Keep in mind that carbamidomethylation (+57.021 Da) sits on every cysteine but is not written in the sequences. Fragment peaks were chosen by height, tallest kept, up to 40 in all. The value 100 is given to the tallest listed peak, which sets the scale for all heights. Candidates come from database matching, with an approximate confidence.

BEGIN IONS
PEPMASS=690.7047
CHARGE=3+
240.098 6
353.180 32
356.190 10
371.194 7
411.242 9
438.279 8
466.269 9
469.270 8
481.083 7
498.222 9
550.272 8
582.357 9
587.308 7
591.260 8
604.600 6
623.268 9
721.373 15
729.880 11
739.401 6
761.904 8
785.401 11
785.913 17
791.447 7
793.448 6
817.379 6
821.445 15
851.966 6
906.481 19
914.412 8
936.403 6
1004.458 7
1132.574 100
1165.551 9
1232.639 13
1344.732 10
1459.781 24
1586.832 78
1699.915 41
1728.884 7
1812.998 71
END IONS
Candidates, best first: {"EQLIQNLVPEDKLSRCK": "99%"}
PTMs: only the fixed ones | Bond coverage: 9 of 16 | From protein: L-lactate dehydrogenase C chain (Ldhc, P00342) | Position in protein: 6-22 | Neutral mass: 2069.092 Da | Order not shown by the fragments: E1-Q2, L7-V8, P9-E10, K12-L13, S14-K17
Annotated peaks: 240.098 = b2-H2O+, 353.180 = b3-H2O+, 356.190 = internal-IQN, 371.194 = b3+, 466.269 = b4-H2O+, 550.272 = y4+, 721.373 = y12-NH3++, 729.880 = y12++, 785.401 = y13-NH3++, 791.447 = y6+, 821.445 = b7-H2O+, 906.481 = y7+, 1132.574 = y9+, 1344.732 = y11+, 1586.832 = y13+, 1699.915 = y14+, 1812.998 = y15+

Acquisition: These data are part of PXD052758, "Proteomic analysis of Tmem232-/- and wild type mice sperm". Taxonomy: Mus musculus. Conditions of this sample: material: sperm from caudal epididymis; time: 8 weeks old; multiplexed genotypes: Tmem232 knockout and wild type. The proteins underwent trypsin digestion. Spectra from timsTOF Pro. Peaks come from MaxQuant's processed lists, in which most multiply charged fragments are given as 1+.